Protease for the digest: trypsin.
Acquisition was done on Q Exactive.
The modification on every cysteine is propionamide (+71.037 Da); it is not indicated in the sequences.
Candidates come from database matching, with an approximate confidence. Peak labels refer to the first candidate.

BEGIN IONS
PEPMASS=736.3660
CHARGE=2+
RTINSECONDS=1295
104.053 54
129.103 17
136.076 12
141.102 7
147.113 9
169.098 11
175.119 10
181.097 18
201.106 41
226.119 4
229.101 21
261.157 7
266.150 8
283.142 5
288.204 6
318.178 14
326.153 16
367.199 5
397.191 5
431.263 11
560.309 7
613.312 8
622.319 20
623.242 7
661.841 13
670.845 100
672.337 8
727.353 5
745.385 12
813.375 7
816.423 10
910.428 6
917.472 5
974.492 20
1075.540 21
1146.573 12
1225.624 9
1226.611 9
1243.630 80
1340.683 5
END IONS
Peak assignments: 104.05 is imm(M), 129.10 is y1-H2O, 141.10 is internal PA-CO, 147.11 is y1, 169.10 is internal PA, 201.11 is a2, 229.10 is b2, 261.16 is y2, 266.15 is internal PPA, 318.18 is y3, 326.15 is b3, 367.20 is internal PPAT, 397.19 is b4, 431.26 is y4, 560.31 is y5, 613.31 is y13-H2O^2, 622.32 is y13^2, 661.84 is y14-H2O^2, 670.85 is y14^2, 727.35 is b8, 745.39 is y7, 816.42 is y8, 917.47 is y9, 974.49 is y10, 1075.54 is y11, 1146.57 is y12, 1225.62 is y13-H2O, 1226.61 is y13-NH3, 1243.63 is y13, 1340.68 is y14
Shortlist:
1. MPPATGTAGQELGNK, firm, 99%
Precursor mass error: +2.6 ppm | Share of listed intensity explained: 87% | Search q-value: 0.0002 | Measured neutral mass: 1470.717 Da | Order not shown by the fragments: G9-Q10